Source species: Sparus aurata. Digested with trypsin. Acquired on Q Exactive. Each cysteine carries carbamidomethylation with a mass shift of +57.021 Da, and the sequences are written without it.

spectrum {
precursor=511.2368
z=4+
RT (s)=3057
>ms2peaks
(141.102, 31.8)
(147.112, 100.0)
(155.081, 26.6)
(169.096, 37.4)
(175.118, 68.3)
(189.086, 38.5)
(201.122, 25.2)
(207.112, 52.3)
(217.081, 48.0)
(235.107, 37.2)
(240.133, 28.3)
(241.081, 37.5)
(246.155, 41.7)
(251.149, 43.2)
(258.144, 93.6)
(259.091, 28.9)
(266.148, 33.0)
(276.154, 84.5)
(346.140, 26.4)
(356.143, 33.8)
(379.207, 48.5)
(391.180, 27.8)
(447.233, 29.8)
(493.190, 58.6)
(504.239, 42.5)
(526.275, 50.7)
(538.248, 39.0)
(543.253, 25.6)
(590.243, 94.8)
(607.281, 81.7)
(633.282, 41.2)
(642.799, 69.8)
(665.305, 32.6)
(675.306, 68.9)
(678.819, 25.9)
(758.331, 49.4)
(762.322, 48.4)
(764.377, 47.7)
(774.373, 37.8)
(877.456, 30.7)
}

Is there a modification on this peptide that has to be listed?
No modifications to list.

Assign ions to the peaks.
147.112 -> y1 +K; 276.154 -> y2 +E; 391.180 -> y3 +D; 538.248 -> y4 +F; 675.306 -> y5 +H; 774.373 -> y6 +V; 543.253 -> y9^2 +SSH; 607.281 -> y11^2 +GA; 642.799 -> y12^2 +A; 235.107 -> b2 +FS; 493.190 -> b4 +EE; 590.243 -> b5 +P; 758.331 -> b7 +PA; 258.144 -> y2-H2O; 346.140 -> b3-H2O; 207.112 -> a2; 141.102 -> int PA-CO; 169.096 -> int PA; 189.086 -> int SE-CO; 217.081 -> int SE; 240.133 -> int PAA; 241.081 -> int EE-H2O; 259.091 -> int EE; 266.148 -> int PPA; 356.143 -> int EEP

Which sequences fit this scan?
- FSEEPPAAGASSHVHFDEK (99%)

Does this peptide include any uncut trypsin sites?
Zero.

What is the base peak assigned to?
m/z 147.112: y1, the last residue (K), charge 1+.

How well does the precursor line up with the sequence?
The error is +0.2 ppm relative to the theoretical m/z of 511.2367.